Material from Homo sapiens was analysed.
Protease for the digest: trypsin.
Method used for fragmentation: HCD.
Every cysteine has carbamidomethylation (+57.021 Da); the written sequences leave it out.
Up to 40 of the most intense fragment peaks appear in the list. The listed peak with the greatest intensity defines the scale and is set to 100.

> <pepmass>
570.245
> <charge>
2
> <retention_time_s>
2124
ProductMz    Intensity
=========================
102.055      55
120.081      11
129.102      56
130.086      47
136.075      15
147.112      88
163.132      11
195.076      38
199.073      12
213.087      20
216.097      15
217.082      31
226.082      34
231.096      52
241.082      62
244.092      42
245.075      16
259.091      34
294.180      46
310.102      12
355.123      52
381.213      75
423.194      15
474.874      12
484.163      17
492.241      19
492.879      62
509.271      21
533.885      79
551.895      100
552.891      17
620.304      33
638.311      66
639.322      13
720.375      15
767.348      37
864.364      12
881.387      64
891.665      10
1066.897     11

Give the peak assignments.
147.11 [y1 +K]; 294.18 [y2 +F]; 381.21 [y3 +S]; 509.27 [y4 +Q]; 638.31 [y5 +E]; 767.35 [y6 +E]; 881.39 [y7 +N]; 259.09 [b2 +EE]; 129.10 [y1-H2O]; 130.09 [y1-NH3]; 492.24 [y4-NH3]; 620.30 [y5-H2O]; 864.36 [y7-NH3]; 241.08 [b2-H2O]; 355.12 [b3-H2O]; 484.16 [b4-H2O]; 102.06 [a1]; 231.10 [a2]; 216.10 [int QS]; 226.08 [int EN-H2O]; 244.09 [int EN]; 120.08 [imm(F)]

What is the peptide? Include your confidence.
EENEEQSFK
ID confidence: near certain, 99%
Not ruled out: nothing close

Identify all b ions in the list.
b2.

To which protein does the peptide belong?
Kinesin-like protein KIF13B (KIF13B, Q9NQT8), residues 137 to 145.

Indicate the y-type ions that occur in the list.
y1, y2, y3, y4, y5, y6 and y7.

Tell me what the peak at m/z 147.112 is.
m/z 147.112 is labelled y1, which refers to the last residue (K), charge 1+.